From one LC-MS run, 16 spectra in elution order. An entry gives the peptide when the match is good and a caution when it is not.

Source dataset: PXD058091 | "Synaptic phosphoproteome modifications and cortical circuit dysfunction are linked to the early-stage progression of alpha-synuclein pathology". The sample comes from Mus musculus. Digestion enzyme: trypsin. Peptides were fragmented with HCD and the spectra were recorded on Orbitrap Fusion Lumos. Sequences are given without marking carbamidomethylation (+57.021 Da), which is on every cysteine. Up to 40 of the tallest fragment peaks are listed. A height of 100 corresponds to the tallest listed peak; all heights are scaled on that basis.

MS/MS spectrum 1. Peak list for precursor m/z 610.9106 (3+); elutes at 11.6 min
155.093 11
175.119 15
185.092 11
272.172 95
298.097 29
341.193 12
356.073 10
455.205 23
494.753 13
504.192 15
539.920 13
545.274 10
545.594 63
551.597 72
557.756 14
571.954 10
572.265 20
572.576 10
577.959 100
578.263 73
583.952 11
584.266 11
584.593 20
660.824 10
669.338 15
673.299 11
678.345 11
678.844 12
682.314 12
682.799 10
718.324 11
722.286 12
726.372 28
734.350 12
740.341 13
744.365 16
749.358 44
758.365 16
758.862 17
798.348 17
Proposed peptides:
1) HCDSIARS(ph)PCKS(ph)PR, very likely, 85%
2) HCDS(ph)IARSPCKS(ph)PR, long shot, 10%
The site of the modification is ambiguous.
Matched peaks under the best match: {"175.12": "y1 +R", "272.17": "y2 +P", "298.10": "b2 +HC", "504.19": "b8^2+", "341.19": "y3-98", "726.37": "y6-98", "660.82": "y11-98^2+", "718.32": "y12-98^2+", "798.35": "y13-98^2+", "455.21": "b8-98^2+", "578.26": "precursor-98^3+"}

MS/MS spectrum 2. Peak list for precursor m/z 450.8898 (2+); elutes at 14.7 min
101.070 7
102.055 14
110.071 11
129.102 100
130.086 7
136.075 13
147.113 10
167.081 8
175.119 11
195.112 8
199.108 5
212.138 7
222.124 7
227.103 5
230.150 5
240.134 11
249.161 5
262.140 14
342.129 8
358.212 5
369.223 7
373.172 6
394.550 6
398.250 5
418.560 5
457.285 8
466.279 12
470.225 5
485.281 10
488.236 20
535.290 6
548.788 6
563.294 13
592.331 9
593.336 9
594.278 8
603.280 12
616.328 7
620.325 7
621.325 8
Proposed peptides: no peptide assigned

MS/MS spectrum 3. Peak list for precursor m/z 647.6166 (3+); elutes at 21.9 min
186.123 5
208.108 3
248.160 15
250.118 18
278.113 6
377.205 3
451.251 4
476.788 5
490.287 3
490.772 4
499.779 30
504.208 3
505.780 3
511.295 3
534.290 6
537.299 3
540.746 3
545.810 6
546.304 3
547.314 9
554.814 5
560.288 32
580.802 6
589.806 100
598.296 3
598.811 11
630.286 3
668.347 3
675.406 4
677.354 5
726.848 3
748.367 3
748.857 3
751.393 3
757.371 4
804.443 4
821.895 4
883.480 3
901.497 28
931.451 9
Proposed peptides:
1) EAECNMSS(ph)PKREIPGR, very likely, 90%
Matched peaks: {"476.79": "y8^2+", "560.29": "y9^2+ +S(ph)", "511.30": "y9-98^2+", "554.81": "y10-98^2+", "677.35": "y12-98^2+", "757.37": "y13-98^2+", "821.90": "y14-98^2+"}

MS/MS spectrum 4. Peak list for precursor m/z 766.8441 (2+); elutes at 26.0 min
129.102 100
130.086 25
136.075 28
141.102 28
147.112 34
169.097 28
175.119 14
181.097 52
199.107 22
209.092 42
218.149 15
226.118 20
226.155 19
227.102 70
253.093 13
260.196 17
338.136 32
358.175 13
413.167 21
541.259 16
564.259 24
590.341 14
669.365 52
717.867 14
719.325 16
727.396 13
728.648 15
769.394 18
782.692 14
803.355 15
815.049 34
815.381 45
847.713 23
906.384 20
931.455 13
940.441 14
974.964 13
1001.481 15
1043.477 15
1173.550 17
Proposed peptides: no reliable match

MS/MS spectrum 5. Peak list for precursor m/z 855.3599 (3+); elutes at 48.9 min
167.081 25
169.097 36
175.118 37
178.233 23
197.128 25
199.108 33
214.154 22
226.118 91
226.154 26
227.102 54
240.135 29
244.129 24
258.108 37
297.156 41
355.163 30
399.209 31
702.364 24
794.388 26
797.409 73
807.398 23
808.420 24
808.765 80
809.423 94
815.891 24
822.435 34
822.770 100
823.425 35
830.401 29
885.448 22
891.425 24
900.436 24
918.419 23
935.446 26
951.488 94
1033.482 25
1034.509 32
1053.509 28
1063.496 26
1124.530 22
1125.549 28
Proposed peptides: not identified

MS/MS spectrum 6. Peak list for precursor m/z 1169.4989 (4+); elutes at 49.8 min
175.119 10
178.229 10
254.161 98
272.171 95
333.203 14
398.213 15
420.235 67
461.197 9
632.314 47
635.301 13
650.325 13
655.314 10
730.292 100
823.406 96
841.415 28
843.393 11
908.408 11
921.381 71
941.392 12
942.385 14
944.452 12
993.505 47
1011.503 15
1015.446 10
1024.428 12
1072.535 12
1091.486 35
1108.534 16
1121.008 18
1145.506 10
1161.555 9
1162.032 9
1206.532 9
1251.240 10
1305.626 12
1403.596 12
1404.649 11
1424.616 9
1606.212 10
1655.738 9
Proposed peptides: not identified

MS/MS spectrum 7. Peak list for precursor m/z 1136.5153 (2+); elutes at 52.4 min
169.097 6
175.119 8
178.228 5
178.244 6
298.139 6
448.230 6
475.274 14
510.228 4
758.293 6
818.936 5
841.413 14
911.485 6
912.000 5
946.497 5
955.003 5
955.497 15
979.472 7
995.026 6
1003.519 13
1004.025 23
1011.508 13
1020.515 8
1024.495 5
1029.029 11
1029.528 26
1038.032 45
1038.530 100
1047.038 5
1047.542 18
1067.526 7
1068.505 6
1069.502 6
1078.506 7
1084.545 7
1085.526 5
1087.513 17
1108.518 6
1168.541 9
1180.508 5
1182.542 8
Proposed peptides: no confident match

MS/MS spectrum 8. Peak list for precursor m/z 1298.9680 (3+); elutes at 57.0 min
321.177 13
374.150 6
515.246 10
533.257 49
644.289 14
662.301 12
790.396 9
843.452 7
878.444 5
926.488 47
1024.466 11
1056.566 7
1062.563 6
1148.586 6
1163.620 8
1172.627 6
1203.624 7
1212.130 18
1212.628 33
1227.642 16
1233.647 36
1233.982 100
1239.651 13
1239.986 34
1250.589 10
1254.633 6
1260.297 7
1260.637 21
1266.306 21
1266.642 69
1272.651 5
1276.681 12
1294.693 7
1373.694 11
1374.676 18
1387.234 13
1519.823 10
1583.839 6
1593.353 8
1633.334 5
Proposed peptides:
1) MNQLLSRT(ph)PALS(ph)PQRPLTTQQPQSGTLKEPDSSK, likely, 80%
2) MNQLLS(ph)RTPALS(ph)PQRPLTTQQPQSGTLKEPDSSK, long shot, 10%
The site of the modification is ambiguous.
Matched peaks under the best match: {"321.18": "y3 +SSK", "533.26": "y5 +PD", "662.30": "y6 +E", "790.40": "y7 +K", "1148.59": "y11", "1373.69": "y13 +PQ", "1212.13": "y22^2+", "374.15": "b3 +MNQ", "843.45": "b7", "1024.47": "b8 +T(ph)", "515.25": "y5-18", "644.29": "y6-18", "1203.62": "y22-17^2+", "1387.23": "y26-98^2+", "926.49": "b8-98", "878.44": "b15-98^2+", "1212.63": "b21-98^2+", "1266.31": "precursor-98^3+", "1266.64": "precursor-98^3+ M+1"}

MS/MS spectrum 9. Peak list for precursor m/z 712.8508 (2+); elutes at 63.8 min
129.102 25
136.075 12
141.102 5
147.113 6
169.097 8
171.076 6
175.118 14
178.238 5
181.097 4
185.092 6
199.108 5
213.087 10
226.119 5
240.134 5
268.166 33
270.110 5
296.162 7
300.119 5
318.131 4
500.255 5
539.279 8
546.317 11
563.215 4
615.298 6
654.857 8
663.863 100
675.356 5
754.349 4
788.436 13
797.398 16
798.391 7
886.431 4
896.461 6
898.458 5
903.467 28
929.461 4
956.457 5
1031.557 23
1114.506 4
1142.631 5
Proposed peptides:
1) (ac)-AS(ph)LKDLEGKWR, very likely, 95%
Matched peaks: {"175.12": "y1 +R", "546.32": "y4 +GKW", "675.36": "y5 +E", "788.44": "y6 +L", "903.47": "y7 +D", "1031.56": "y8 +K", "886.43": "y7-17", "296.16": "b3-98", "539.28": "b5-98", "663.86": "precursor-98^2+"}

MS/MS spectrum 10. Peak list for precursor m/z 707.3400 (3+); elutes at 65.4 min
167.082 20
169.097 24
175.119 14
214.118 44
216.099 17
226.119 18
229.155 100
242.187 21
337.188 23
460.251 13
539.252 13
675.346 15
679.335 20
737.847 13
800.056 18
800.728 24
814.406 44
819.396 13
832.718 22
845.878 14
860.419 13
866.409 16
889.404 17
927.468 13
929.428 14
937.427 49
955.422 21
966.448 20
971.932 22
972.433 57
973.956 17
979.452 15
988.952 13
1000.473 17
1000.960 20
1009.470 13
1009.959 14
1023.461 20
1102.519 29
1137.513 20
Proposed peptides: unknown

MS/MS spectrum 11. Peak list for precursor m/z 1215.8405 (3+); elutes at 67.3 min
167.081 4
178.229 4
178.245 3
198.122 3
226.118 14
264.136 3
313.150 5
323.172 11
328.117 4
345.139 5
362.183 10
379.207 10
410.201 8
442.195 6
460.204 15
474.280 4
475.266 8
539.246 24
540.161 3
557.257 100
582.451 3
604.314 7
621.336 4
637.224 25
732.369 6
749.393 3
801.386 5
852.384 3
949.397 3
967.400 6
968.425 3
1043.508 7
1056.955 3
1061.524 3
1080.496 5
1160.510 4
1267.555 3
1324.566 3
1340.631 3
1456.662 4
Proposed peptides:
1) QLHIEGAS(ph)LELS(ph)DDDTESKTSDVNDTQPPQSE, long shot, 10%
2) QLHIEGAS(ph)LELSDDDTESKTS(ph)DVNDTQPPQSE, long shot, 5%
3) QLHIEGASLELS(ph)DDDTESKTS(ph)DVNDTQPPQSE, long shot, 5%
4) QLHIEGAS(ph)LELSDDDTES(ph)KTSDVNDTQPPQSE, long shot, 5%
The site of the modification is ambiguous.
Matched peaks under the best match: {"460.20": "y4", "557.26": "y5 +P", "379.21": "b3 +QLH", "621.34": "b5 +IE", "749.39": "b7 +GA", "345.14": "y3-18", "442.20": "y4-18", "539.25": "y5-18", "362.18": "b3-17", "474.28": "b4-18", "475.27": "b4-17", "604.31": "b5-17", "732.37": "b7-17", "1340.63": "b12-98", "198.12": "QP-28 internal", "226.12": "QP internal", "313.15": "PQS internal", "323.17": "QPP internal", "410.20": "PPQS internal"}

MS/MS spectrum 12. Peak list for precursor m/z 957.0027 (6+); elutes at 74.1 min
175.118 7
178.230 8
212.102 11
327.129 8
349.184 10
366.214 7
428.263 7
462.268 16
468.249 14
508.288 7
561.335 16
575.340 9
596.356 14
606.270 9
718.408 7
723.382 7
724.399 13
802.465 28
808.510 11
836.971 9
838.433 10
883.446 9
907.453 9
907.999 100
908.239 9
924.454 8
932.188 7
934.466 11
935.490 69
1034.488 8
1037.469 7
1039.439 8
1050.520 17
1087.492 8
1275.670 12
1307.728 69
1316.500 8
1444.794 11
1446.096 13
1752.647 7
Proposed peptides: no confident match

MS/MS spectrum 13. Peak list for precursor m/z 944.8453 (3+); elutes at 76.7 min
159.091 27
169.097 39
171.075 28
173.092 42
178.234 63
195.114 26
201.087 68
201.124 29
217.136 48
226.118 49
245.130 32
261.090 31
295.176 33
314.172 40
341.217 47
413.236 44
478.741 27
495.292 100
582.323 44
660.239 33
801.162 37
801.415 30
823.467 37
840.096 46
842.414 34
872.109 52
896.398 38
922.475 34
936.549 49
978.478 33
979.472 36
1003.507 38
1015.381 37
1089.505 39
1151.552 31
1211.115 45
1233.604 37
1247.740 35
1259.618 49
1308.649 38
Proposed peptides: not identified

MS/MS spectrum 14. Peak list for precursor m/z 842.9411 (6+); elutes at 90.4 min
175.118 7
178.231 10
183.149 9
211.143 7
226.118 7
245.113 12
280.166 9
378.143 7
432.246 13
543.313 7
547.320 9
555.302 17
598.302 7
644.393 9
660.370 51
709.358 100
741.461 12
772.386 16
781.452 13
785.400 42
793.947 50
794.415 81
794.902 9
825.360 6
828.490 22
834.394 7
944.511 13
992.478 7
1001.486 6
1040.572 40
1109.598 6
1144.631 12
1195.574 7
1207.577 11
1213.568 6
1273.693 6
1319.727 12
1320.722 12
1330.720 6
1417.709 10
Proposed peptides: no confident match

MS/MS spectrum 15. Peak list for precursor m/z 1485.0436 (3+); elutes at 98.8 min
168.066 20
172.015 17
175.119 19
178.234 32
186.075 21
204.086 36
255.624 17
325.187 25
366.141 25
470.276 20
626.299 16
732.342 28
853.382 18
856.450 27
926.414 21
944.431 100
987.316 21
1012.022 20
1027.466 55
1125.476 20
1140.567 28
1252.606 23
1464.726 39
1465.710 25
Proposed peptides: none found

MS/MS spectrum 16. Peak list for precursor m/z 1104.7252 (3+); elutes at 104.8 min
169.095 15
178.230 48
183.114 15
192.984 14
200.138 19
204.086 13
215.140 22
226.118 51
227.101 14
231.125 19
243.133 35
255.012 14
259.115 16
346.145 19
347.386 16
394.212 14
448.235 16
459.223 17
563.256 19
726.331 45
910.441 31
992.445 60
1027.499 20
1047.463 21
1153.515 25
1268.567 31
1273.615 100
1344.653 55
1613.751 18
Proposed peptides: not identified